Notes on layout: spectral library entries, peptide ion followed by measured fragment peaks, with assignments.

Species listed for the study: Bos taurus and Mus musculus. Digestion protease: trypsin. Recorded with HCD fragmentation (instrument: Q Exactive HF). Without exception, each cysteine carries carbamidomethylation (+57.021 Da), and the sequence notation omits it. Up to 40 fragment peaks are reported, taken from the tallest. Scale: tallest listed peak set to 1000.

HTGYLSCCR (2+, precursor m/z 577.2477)
84.045 (I=34)
84.081 (I=54)
86.097 (I=53) (imm. L/I)
110.071 (I=1000) (imm. H)
113.071 (I=55)
129.102 (I=161)
133.043 (I=32) (imm. C(cam))
136.076 (I=119) (imm. Y)
147.112 (I=47)
153.102 (I=28)
156.076 (I=28)
158.092 (I=31) (y1-NH3)
166.097 (I=89)
171.113 (I=55)
175.119 (I=90) (y1)
193.108 (I=38)
194.092 (I=41)
195.088 (I=123)
209.091 (I=59)
211.119 (I=73) (a2)
221.105 (I=31) (b2-H2O)
226.119 (I=57)
234.098 (I=38)
239.091 (I=36)
239.114 (I=288) (b2)
261.155 (I=38)
269.124 (I=26)
299.062 (I=34)
318.123 (I=54) (y2-NH3)
326.146 (I=50)
355.069 (I=61)
478.153 (I=37) (y3-NH3)
565.184 (I=47) (y4-NH3)
568.239 (I=219) (precursor-H2O^2)
582.210 (I=102) (y4)
695.297 (I=87) (y5)
858.352 (I=60) (y6)
915.381 (I=357) (y7)
1016.431 (I=280) (y8)
1026.413 (I=164)
Probability correct: 99%